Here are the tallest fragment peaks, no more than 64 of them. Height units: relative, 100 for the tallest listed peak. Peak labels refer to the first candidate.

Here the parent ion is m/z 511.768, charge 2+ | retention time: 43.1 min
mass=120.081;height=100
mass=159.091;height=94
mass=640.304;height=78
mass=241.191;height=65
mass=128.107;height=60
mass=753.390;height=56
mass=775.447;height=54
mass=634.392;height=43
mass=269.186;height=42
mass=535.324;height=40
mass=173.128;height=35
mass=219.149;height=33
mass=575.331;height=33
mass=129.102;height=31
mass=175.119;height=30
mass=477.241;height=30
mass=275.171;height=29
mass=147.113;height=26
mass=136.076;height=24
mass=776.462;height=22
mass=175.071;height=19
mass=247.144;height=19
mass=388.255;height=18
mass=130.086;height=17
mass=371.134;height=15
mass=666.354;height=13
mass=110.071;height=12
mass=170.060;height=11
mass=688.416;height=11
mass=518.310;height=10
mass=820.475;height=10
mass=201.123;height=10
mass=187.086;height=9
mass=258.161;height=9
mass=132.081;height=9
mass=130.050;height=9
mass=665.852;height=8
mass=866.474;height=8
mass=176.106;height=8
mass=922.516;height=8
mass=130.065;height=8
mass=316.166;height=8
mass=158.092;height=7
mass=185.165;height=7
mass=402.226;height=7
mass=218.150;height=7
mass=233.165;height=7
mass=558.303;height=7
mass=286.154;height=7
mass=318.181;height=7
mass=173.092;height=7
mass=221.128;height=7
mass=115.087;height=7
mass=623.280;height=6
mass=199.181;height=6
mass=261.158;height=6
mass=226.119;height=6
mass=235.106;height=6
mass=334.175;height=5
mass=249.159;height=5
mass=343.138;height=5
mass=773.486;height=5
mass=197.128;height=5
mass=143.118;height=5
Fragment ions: 120.081 imm(F) | 159.091 imm(W) | 634.392 y6 | 535.324 y5 | 129.102 y1-H2O | 275.171 y3 | 147.113 y1 | 175.071 a2 | 388.255 y4 | 130.086 y1-NH3 | 371.134 b3-H2O | 820.475 y7 | 201.123 y2-NH3 | 402.226 y7-NH3++ | 218.150 y2 | 318.181 FIG internal
Best hit: DSWVFIGAK
Confidence in the match: 0.99
Mods: none
Elemental formula: C49H71N11O13
Monoisotopic mass: 1021.5233 Da
Matched intensity: 36%
Backbone bonds with an ion: 7 of 8
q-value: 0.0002
Source protein: Protein FAM3D (FAM3D, Q96BQ1)
Position in protein: 177-185
Residues the ladder does not order: D1-S2

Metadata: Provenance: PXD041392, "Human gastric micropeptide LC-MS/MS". This one is from Homo sapiens. Recorded for this sample: extract: 3-10 kDa ultrafiltration fraction. Digestion was done with trypsin. The fragmentation method was HCD, and the measurements were made on Orbitrap Fusion Lumos.